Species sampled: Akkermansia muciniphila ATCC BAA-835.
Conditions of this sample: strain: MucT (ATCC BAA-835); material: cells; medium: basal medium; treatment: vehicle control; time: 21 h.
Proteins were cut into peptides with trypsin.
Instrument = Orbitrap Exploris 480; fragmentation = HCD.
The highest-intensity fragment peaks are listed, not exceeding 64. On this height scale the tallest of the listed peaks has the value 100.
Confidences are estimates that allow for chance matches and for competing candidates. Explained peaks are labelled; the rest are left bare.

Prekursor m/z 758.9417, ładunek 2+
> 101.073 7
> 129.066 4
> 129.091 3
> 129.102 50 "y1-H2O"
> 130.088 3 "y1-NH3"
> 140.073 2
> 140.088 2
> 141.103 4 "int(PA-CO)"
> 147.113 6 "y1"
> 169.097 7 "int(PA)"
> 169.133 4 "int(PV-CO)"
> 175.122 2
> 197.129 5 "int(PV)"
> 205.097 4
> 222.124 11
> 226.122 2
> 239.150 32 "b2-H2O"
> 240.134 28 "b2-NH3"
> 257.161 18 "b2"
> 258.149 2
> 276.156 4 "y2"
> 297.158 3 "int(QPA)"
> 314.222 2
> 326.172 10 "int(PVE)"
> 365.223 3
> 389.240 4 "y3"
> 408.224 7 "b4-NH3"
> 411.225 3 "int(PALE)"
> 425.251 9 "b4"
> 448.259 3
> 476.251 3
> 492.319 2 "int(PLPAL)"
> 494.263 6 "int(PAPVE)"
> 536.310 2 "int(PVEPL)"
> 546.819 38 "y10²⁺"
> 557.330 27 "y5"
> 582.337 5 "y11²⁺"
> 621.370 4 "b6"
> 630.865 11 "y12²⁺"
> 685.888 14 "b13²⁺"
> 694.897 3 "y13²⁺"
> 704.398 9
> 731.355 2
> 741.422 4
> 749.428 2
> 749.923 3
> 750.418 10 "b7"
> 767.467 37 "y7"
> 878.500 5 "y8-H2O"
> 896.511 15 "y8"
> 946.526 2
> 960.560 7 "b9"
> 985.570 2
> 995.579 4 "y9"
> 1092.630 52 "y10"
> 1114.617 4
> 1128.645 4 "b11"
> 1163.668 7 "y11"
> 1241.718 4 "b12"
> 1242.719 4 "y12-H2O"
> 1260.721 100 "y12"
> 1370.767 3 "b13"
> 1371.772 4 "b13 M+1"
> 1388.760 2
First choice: KQPAPVEPLPALEK 0.99
Molecular formula: C70H117N17O20; Theoretical neutral mass: 1515.8661 Da; Error: +1.8 ppm; Share of listed intensity explained: 87%; Cleavages seen: 11 of 13; Protein's organism: Akkermansia muciniphila